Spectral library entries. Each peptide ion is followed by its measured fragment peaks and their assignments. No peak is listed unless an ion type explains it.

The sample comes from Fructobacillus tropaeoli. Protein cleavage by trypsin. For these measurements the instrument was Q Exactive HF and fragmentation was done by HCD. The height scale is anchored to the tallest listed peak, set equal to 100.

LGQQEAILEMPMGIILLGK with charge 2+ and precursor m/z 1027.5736
```
[70.0657,20] Imm-P
[84.0449,23] Imm-E-H2O
[84.0811,9] Imm-K-NH3
[86.0968,100] Imm-L/I
[101.0713,48] Imm-Q
[102.0561,6] Imm-E
[129.1028,16] y1-H2O
[147.1128,16] y1
[171.1120,14] b2
[204.1342,37] y2
[286.1225,9] internal PMG
[299.1711,29] b3
[317.2179,19] y3
[329.1456,17] internal QEA
[386.1654,8] internal QQE
[399.2071,17] internal PMGI
[410.2076,9] b4-NH3
[427.2315,13] b4
[430.3015,27] y4
[442.2258,9] internal QEAI
[443.1885,7] internal GQQE
[543.3862,13] y5
[625.3718,14] internal PMGIIL
[627.3051,9] b6
[740.3864,10] b7
```
Conf.: 0.99